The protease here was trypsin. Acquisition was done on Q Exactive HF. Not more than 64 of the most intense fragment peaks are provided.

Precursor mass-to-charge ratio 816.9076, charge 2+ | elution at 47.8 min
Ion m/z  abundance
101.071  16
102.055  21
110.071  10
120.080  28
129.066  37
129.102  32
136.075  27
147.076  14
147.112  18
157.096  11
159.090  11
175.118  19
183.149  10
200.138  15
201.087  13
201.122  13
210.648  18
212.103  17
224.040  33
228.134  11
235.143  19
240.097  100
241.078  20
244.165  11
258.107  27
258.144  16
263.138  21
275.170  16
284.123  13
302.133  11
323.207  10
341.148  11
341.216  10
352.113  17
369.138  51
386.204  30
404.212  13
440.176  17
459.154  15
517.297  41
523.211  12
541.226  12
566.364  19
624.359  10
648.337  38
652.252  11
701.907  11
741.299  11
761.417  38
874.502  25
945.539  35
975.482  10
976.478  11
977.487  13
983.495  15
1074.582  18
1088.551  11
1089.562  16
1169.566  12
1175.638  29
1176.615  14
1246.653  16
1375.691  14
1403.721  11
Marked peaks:
* 101.07 = imm Q
* 102.06 = a1
* 129.10 = y1-H2O
* 147.11 = y1
* 201.09 = internal-EA
* 240.10 = b2-H2O
* 241.08 = b2-NH3
* 258.11 = b2
* 258.14 = y2-NH3
* 275.17 = y2
* 284.12 = internal-EAT-H2O
* 302.13 = internal-EAT
* 369.14 = b3-H2O
* 386.20 = y3-H2O
* 404.21 = y3
* 440.18 = b4-H2O
* 517.30 = y4
* 541.23 = b5-H2O
* 648.34 = y5
* 741.30 = b7-H2O
* 761.42 = y6
* 874.50 = y7
* 945.54 = y8
* 1074.58 = y9
* 1175.64 = y10
* 1246.65 = y11
Candidate peptides:
- EQEATEALLMLEQK [99%]
PTMs: none
Elemental formula: C69H117N17O26S
Calculated mass: 1631.8076 Da
Mass error: -4.3 ppm
Cleavages seen: 12 of 13
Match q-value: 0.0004
Observed mass: 1631.801 Da
Order not fixed by the main ion series: E1-Q2